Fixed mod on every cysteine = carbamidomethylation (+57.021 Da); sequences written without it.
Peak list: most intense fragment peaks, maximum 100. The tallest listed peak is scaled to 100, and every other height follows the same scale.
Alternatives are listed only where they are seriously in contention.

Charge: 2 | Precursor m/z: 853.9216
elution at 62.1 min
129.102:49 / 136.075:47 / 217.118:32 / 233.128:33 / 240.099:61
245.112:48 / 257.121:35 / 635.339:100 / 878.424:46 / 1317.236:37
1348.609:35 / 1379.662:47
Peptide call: QQAPYQINEPDLYK
ID confidence: good
Also possible: none
Mods: none
Elemental formula: C77H115N19O25
Theoretical neutral mass: 1705.8312 Da
Error: -1.5 ppm
Bonds covered: 4 of 13
From protein: phosphoserine phosphatase (serB, A0AAX1K3A9)
Residues: 192-205
Observed mass: 1705.829 Da
What each peak is: 129.102 (y1-H2O) | 136.075 (immonium Y) | 240.099 (b2-NH3) | 257.121 (b2) | 635.339 (y5) | 878.424 (y7) | 1379.662 (y11)

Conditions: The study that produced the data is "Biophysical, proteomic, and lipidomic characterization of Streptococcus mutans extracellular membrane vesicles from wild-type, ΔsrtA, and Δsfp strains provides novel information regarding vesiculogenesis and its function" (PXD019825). The sample is from Streptococcus mutans serotype C. Sample conditions: material: cytoplasmic membrane; medium: Terleckyj defined medium; genotype: srtA deletion. Peptides were generated by digestion with trypsin. Acquired on Q Exactive HF.